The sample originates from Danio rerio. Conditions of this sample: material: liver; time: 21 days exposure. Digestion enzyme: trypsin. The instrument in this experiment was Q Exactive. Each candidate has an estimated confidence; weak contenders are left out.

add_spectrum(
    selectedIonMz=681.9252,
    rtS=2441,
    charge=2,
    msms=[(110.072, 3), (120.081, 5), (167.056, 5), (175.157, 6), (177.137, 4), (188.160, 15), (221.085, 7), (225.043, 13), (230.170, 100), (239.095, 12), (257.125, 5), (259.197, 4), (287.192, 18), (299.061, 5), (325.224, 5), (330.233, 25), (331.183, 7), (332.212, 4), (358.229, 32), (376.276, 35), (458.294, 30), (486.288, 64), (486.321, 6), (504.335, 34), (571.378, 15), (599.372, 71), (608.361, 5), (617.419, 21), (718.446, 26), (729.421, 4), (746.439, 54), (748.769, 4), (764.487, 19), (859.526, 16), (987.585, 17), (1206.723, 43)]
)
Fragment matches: 376.276 -> y1+ +K[TMT6plex], 504.335 -> y2+ +Q, 617.419 -> y3+ +I, 764.487 -> y4+ +F, 287.192 -> b1+ +[TMT6plex]-G, 358.229 -> b2+ +A, 486.288 -> b3+ +Q, 599.372 -> b4+ +L, 746.439 -> b5+ +F, 859.526 -> b6+ +I, 987.585 -> b7+ +Q, 486.321 -> y2-H2O+, 729.421 -> b5-NH3+, 259.197 -> a1+, 330.233 -> a2+, 458.294 -> a3+, 571.378 -> a4+, 718.446 -> a5+, 120.081 -> imm F, 230.170 -> tag ion
Putative peptide: [TMT6plex]-GAQLFIQK[TMT6plex]
Chance of being right: 99%
Also possible: n/a
Elemental formula: C58[13C]8H109N13[15N]2O15; Matched intensity: 81%; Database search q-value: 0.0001; Source protein: Catalase (cat, Q9PT92); Residues: 469-476; Order not shown by the fragments: none